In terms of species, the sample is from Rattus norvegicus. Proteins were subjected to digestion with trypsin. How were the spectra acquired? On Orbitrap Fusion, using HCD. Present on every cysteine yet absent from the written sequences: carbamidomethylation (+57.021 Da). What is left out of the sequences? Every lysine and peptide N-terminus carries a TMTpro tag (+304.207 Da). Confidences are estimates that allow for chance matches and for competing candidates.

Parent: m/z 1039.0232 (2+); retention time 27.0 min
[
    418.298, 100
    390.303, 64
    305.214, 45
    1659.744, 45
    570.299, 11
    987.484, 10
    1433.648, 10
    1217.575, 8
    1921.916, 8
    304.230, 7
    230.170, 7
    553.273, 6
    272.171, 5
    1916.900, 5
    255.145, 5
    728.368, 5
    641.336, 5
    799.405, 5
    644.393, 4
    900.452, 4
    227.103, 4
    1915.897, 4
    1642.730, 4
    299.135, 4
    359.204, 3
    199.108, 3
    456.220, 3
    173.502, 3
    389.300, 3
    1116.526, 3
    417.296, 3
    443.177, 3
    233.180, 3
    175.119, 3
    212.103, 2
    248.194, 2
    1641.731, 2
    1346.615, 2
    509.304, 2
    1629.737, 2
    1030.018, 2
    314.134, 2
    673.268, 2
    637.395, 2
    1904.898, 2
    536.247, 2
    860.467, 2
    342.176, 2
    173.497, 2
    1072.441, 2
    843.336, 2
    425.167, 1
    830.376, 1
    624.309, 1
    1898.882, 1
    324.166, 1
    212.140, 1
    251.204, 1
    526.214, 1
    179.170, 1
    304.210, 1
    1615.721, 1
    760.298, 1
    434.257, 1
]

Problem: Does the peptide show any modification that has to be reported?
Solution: No, nothing to report.

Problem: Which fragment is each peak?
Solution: 175.119 = y1, 199.108 = internal PE-CO, 212.103 = internal PN, 227.103 = internal PE, 255.145 = y2-NH3, 272.171 = y2, 299.135 = internal PNS, 305.214 = cleaved tag, 314.134 = internal PES, 342.176 = y3-NH3, 359.204 = y3, 390.303 = a1, 418.298 = b1, 443.177 = internal PESE, 456.220 = y4-NH3, 553.273 = y5-NH3, 570.299 = y5, 624.309 = y6-NH3, 641.336 = y6, 644.393 = b3, 673.268 = internal PESETE, 728.368 = y7, 799.405 = y8, 830.376 = y16²⁺, 860.467 = b5, 900.452 = y9, 987.484 = y10, 1030.018 = precursor-H2O²⁺, 1116.526 = y11, 1217.575 = y12, 1346.615 = y13, 1433.648 = y14, 1641.731 = y16-H2O, 1642.730 = y16-NH3, 1659.744 = y16

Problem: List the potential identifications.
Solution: IPESETESTASAPNSPR (confidence 0.99)

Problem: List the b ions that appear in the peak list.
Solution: b1, b3 and b5.

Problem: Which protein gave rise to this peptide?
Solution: Son of sevenless homolog 1 (Drosophila) (Sos1, A6H9Q3), residues 1068 to 1084.